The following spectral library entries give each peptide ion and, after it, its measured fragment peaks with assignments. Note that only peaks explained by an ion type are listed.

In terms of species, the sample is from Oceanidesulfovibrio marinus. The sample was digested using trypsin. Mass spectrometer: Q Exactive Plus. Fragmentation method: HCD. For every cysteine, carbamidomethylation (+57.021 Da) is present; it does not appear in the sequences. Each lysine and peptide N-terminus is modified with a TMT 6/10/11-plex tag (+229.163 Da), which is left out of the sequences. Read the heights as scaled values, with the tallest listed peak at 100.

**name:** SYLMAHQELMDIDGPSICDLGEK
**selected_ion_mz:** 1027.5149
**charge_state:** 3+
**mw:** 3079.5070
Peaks
#1 110.07:18 "immonium H"
#2 230.11:23 "internal QE-CO"
#3 230.17:16 "intact tag"
#4 258.11:5 "internal QE"
#5 266.12:4 "internal HQ"
#6 317.20:5 "b1"
#7 371.19:5 "internal QEL"
#8 376.28:32 "y1"
#9 466.75:15 "b6(2+)"
#10 480.27:6 "b2"
#11 505.32:10 "y2"
#12 530.78:43 "b7(2+)"
#13 562.34:46 "y3"
#14 586.79:4 "b8-NH3(2+)"
#15 593.35:9 "b3"
#16 595.30:97 "b8(2+)"
#17 624.33:11 "y9(2+)"
#18 643.33:5 "b9-NH3(2+)"
#19 651.84:69 "b9(2+)"
#20 675.42:32 "y4"
#21 717.36:17 "b10(2+)"
#22 724.39:16 "b4"
#23 766.36:7 "b11-NH3(2+)"
#24 774.87:100 "b11(2+)"
#25 790.45:21 "y5"
#26 795.43:32 "b5"
#27 831.42:10 "b12(2+)"
#28 831.92:12 "b12(2+) 13C"
#29 879.93:4 "b13-H2O(2+)"
#30 880.42:7 "b13-NH3(2+)"
#31 888.93:29 "b13(2+)"
#32 904.49:4 "a6"
#33 917.44:14 "b14(2+)"
#34 932.49:22 "b6"
#35 950.48:46 "y6"
#36 1000.47:8 "b16-H2O(2+)"
#37 1060.54:6 "b7"
#38 1063.57:10 "y7"
#39 1150.60:6 "y8"
#40 1189.59:5 "b8"
#41 1247.65:17 "y9"
#42 1304.67:39 "y10"
#43 1419.70:24 "y11"
#44 1532.78:6 "y12"
#45 1548.74:5 "b11"
#46 1647.81:6 "y13"
#47 1778.86:6 "y14"
Reliability: near certain

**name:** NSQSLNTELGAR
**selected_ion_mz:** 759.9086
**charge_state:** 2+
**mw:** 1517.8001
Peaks
#1 158.09:14 "y1-NH3"
#2 175.12:70 "y1"
#3 230.17:96 "intact tag"
#4 286.15:24 "y3-NH3"
#5 303.18:9 "y3"
#6 344.21:51 "b1"
#7 399.23:14 "y4-NH3"
#8 403.25:11 "a2"
#9 416.26:51 "y4"
#10 431.24:20 "b2"
#11 559.30:19 "b3"
#12 646.34:14 "b4"
#13 750.90:40 "precursor-H2O(2+)"
#14 751.40:100 "precursor-NH3(2+)"
#15 873.46:16 "b6"
#16 960.51:16 "y9"
#17 1088.57:9 "y10"
#18 1103.55:29 "b8"
#19 1175.60:24 "y11"
#20 1216.64:10 "b9"
Reliability: near certain

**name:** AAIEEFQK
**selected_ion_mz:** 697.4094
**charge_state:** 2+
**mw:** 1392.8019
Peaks
#1 230.17:100 "intact tag"
#2 301.21:64 "b1"
#3 372.24:66 "b2"
#4 376.28:44 "y1"
#5 485.33:46 "b3"
#6 504.33:23 "y2"
#7 651.40:35 "y3"
#8 743.41:30 "b5"
#9 780.44:31 "y4"
#10 909.49:45 "y5"
#11 1093.61:37 "y7"
Reliability: near certain

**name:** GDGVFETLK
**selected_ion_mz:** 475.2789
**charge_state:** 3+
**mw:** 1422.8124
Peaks
#1 102.06:13 "immonium E"
#2 120.08:66 "immonium F"
#3 230.17:34 "intact tag"
#4 249.12:4 "internal FE-CO"
#5 277.12:10 "internal FE"
#6 376.28:100 "y1"
#7 402.22:3 "b2"
#8 459.24:17 "b3"
#9 489.36:23 "y2"
#10 530.31:18 "a4"
#11 558.31:50 "b4"
#12 590.41:19 "y3"
#13 677.38:3 "a5"
#14 701.44:6 "y4-H2O"
#15 705.38:16 "b5"
#16 719.45:4 "y4"
#17 806.42:2 "a6"
#18 834.42:6 "b6"
#19 917.46:4 "b7-H2O"
Reliability: near certain

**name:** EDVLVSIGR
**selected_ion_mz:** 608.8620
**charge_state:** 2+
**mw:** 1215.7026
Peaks
#1 102.06:12 "immonium E"
#2 112.09:13 "immonium R-NH3"
#3 158.09:30 "y1-NH3"
#4 175.12:100 "y1"
#5 215.11:13 "y2-NH3"
#6 230.17:69 "intact tag"
#7 331.22:12 "a1"
#8 345.22:23 "y3"
#9 359.21:18 "b1"
#10 474.24:38 "b2"
#11 599.85:16 "precursor-H2O(2+)"
#12 686.39:17 "b4"
#13 743.48:25 "y7"
#14 785.46:18 "b5"
#15 872.49:15 "b6"
Reliability: near certain

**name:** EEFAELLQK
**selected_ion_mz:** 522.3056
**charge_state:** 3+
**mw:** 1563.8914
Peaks
#1 101.07:6 "immonium Q"
#2 102.06:17 "immonium E"
#3 120.08:13 "immonium F"
#4 199.18:8 "internal LL-CO"
#5 201.09:7 "internal AE"
#6 227.18:3 "internal LL"
#7 230.17:20 "intact tag"
#8 242.15:4 "internal LQ"
#9 244.16:12 "y2-NH3(2+)"
#10 252.67:7 "y2(2+)"
#11 309.21:5 "y3(2+)"
#12 359.21:4 "b1"
#13 376.27:66 "y1"
#14 486.32:6 "y2-H2O"
#15 487.31:27 "y2-NH3"
#16 488.26:14 "b2"
#17 504.33:100 "y2"
#18 600.39:3 "y3-NH3"
#19 607.33:3 "a3"
#20 617.42:30 "y3"
#21 635.32:25 "b3"
#22 678.37:3 "a4"
#23 706.36:30 "b4"
#24 730.50:5 "y4"
#25 807.41:8 "a5"
#26 835.40:90 "b5"
#27 920.49:3 "a6"
#28 948.49:29 "b6"
Reliability: near certain